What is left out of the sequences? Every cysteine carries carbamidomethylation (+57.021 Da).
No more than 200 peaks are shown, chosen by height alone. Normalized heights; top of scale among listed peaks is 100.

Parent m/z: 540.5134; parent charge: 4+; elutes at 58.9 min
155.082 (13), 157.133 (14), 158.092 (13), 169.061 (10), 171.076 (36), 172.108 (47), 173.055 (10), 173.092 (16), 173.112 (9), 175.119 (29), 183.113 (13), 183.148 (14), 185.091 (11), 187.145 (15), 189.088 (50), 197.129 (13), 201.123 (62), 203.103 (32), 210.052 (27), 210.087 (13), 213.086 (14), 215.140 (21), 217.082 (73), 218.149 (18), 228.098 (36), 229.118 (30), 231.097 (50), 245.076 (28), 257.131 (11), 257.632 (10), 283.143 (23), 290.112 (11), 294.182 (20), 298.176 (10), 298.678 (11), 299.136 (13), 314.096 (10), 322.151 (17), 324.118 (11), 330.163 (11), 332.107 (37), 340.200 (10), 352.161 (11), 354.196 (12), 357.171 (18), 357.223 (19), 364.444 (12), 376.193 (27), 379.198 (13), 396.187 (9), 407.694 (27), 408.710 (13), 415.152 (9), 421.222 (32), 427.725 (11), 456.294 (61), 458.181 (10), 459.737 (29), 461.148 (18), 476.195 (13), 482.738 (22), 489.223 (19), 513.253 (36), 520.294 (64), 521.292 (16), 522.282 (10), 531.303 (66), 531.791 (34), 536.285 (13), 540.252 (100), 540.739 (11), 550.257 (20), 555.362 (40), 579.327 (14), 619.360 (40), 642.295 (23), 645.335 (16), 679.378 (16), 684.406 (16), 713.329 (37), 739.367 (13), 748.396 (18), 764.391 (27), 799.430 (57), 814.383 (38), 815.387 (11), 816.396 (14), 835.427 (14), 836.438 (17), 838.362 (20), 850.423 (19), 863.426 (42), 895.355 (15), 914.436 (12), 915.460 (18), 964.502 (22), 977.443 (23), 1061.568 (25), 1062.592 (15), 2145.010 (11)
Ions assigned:
y1 175.12
y3 376.19
y4 513.25
y4++ 257.13
y5 642.30
y6 713.33
y6++ 357.17
y7 814.38
y7++ 407.69
y8 977.44
y8++ 489.22
y1-NH3 158.09
y7 iso1 815.39
Candidates:
- APIRPDQEQFYTAEHSNR (90%)
PTMs: none | Formula: C93H139N29O31 | Theoretical neutral mass: 2158.0192 Da | Precursor error: +2.5 ppm | Matched intensity: 13% | Protein's organism: Caenorhabditis elegans | Residues whose order the peaks leave open: A1-F10, S16-N17

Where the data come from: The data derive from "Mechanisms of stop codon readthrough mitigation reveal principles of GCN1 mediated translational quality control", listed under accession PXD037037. Species in the dataset: Caenorhabditis elegans and Homo sapiens. Proteolysis: trypsin. Instrument used: Q Exactive HF. Fragmentation used: HCD.